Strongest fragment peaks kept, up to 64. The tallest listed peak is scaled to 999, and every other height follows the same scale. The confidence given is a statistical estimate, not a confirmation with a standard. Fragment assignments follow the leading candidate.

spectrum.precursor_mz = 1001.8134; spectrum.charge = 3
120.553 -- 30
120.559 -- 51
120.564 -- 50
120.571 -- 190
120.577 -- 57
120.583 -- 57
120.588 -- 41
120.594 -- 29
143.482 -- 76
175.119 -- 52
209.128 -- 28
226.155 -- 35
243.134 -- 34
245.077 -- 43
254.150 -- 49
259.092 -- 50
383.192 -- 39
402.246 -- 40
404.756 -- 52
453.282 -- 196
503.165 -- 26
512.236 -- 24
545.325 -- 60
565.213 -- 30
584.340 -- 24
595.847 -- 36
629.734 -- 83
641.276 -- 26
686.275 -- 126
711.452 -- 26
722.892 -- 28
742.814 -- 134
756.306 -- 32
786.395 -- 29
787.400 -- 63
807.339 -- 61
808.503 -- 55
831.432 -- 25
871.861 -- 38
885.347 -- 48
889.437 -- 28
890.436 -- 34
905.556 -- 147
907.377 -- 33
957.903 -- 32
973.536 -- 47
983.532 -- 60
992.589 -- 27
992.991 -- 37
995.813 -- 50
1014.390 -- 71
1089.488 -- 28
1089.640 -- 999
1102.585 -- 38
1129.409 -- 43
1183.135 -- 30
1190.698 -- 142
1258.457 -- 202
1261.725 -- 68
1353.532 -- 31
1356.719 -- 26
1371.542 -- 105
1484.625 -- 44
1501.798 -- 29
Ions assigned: 1089.640 (y_10), 1258.457 (b_10), 453.282 (y_8²⁺), 905.556 (y_8), 1190.698 (y_11), 1371.542 (b_11), 1014.390 (b_8), 1261.725 (y_12), 545.325 (y_10²⁺), 808.503 (y_7), 175.119 (y_1), 404.756 (y_7²⁺), 995.813 (precursor-H2O³⁺), 259.092 (internal-EE), 254.150 (b_2), 885.347 (b_7), 1484.625 (b_12), 1129.409 (b_9), 245.077 (internal-ED), 402.246 (y_3), 383.192 (b_3), 595.847 (y_11²⁺), 226.155 (a_2), 243.134 (internal-EL), 756.306 (b_6), 1353.532 (b_11-H2O), 1501.798 (y_14-H2O), 992.589 (y_9), 641.276 (b_5), 503.165 (internal-EEED), 711.452 (y_6), 512.236 (b_4)
Suggested sequence: (+26)-QVEEEDEEDELIEEATPSPPPIVVQR, 90%
Mods: an acetaldehyde adduct on the N-terminus; Precursor mass error: -2.0 ppm; Bond coverage: 20 of 25; Species: Caenorhabditis elegans; Order not fixed by the main ion series: Q1-V2, P21-V23, V24-Q25

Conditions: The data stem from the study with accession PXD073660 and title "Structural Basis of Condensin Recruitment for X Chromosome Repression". This sample is of Caenorhabditis elegans origin. Sample conditions: treatment: BS3 cross-linking; dose: 0.5 mM BS3; extract: in-gel trypsin digest of cross-linked bands. The protein sample was treated with trypsin for digestion. These spectra were measured on Orbitrap Ascend.